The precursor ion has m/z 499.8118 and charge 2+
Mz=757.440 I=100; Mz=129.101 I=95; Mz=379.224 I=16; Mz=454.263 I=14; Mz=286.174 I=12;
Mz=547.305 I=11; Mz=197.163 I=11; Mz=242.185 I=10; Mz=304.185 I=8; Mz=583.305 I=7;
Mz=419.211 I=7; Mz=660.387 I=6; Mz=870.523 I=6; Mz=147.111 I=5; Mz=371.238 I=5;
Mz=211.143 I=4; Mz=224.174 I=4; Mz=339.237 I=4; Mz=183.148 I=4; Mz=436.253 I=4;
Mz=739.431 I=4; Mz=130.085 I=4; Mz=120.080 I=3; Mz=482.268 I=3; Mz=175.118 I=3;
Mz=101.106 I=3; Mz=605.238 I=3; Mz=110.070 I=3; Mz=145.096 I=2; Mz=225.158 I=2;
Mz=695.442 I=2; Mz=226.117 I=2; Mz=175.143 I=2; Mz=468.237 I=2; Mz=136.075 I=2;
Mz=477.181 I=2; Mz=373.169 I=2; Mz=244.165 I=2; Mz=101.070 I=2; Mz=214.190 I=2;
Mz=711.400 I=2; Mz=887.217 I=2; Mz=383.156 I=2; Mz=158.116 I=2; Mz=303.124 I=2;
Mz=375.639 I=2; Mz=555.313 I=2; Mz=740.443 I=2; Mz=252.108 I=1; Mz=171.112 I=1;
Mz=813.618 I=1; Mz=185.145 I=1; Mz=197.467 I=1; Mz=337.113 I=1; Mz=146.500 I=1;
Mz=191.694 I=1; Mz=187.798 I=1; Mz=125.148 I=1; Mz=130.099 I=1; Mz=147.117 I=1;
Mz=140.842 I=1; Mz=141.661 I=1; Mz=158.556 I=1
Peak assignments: 147.111 -> y1 | 244.165 -> y2 | 757.440 -> y7 | 379.224 -> y7^2 | 870.523 -> y8 | 242.185 -> b2 | 129.101 -> y1-H2O | 130.085 -> y1-NH3 | 339.237 -> y3-H2O | 739.431 -> y7-H2O | 224.174 -> b2-H2O | 225.158 -> b2-NH3 | 101.106 -> a1 | 214.190 -> a2
Proposed peptides:
- KLVAETIPK	90%
Modified residues: none | Formula: C46H83N11O13 | Precursor error: -8.1 ppm | Explained intensity: 62% | Bond coverage: 4 of 8 | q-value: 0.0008 | Organism: Flavobacterium johnsoniae | Measured neutral mass: 997.609 Da | Order not fixed by the main ion series: V3-I7

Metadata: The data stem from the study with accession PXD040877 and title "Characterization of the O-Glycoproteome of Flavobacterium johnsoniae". Sample organism: Flavobacterium johnsoniae UW101. Sample conditions: strain: UW101; material: soluble fraction; extract: SDS-PAGE gel bands, trypsin digest. For digestion, trypsin was used. Instrument = Orbitrap Fusion Lumos.